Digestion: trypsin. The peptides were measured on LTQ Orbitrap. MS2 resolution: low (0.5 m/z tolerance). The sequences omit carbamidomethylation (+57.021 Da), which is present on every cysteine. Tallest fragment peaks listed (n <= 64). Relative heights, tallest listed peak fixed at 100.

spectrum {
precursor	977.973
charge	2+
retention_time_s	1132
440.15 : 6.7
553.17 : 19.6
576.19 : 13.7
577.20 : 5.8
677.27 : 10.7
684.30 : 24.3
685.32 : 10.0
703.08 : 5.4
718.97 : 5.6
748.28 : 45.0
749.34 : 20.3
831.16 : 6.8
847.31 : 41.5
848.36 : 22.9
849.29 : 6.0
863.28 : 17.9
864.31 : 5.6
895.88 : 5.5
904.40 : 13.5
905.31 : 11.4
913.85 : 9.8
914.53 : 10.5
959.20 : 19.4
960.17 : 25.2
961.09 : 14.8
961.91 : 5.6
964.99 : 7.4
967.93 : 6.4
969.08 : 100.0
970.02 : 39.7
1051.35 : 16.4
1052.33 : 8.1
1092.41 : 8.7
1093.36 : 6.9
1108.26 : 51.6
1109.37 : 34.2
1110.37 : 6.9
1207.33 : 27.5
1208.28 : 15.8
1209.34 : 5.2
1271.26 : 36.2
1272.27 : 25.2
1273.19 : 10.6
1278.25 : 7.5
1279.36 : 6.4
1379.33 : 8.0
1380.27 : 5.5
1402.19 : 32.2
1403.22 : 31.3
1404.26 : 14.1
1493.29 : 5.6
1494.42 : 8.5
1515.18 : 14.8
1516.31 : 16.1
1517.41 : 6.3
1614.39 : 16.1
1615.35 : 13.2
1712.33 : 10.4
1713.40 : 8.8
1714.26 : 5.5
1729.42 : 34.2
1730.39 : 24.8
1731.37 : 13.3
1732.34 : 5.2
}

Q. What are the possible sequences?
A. KPDVIMYGGMDATGGPFAK (confidence 99%)

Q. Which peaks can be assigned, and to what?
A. b4 (440.15) | b5 (553.17) | y6 (576.19) | y6 iso1 (577.20) | y7 (677.27) | b6 (684.30) | b6 iso1 (685.32) | y8 (748.28) | y8 iso1 (749.34) | b7 (847.31) | b7 iso1 (848.36) | y9 (863.28) | y9 iso1 (864.31) | b8 (904.40) | y18²⁺ (913.85) | precursor-H2O²⁺ (969.08) | y11 (1051.35) | y11 iso1 (1052.33) | b10 (1092.41) | b10 iso1 (1093.36) | y12 (1108.26) | y12 iso1 (1109.37) | b11 (1207.33) | b11 iso1 (1208.28) | y13 (1271.26) | y13 iso1 (1272.27) | b12 (1278.25) | b12 iso1 (1279.36) | b13 (1379.33) | b13 iso1 (1380.27) | y14 (1402.19) | y14 iso1 (1403.22) | b15 (1493.29) | y16 (1614.39) | y16 iso1 (1615.35) | y17 (1729.42) | y17 iso1 (1730.39)

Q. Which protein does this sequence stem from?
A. Branched-chain amino acid ABC transporter substrate-binding protein (C0Q88_17500, A0A2N4TNV7, Ralstonia pickettii), residues 245 to 263 (shared; other genes: 2).